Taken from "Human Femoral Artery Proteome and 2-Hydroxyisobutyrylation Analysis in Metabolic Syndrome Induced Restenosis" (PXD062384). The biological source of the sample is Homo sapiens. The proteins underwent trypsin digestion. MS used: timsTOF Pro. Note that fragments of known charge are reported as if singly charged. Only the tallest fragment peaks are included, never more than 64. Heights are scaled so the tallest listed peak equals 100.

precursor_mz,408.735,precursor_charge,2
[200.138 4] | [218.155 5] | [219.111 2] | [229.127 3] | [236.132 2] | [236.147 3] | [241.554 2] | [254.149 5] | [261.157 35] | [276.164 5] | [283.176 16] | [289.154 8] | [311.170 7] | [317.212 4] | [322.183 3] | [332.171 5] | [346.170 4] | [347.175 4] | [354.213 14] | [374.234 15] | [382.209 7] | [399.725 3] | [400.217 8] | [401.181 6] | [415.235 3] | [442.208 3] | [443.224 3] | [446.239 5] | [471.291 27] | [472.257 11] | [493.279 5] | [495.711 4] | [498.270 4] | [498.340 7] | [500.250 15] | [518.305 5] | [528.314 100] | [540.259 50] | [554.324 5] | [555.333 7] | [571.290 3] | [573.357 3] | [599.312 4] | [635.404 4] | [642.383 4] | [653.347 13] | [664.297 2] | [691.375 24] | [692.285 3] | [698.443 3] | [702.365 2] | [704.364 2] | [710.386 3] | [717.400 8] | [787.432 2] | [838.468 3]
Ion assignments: 317.21 -> y3, 374.23 -> y4, 471.29 -> y5, 236.15 -> y5++, 528.31 -> y6, 691.38 -> y7, 289.15 -> b2, 346.17 -> b3, 443.22 -> b4, 500.25 -> b5, 599.31 -> b6, 200.14 -> y2-H2O, 261.16 -> a2, 399.73 -> p-H2O++, 400.22 -> p-NH3++, 254.15 -> int(PGV), 311.17 -> int(GPGV)
Call: [Delta:H(2)C(2)]-VYGPGVAK (90%)
Theoretical neutral mass: 815.4541 Da
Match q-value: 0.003
Measured neutral mass: 815.455 Da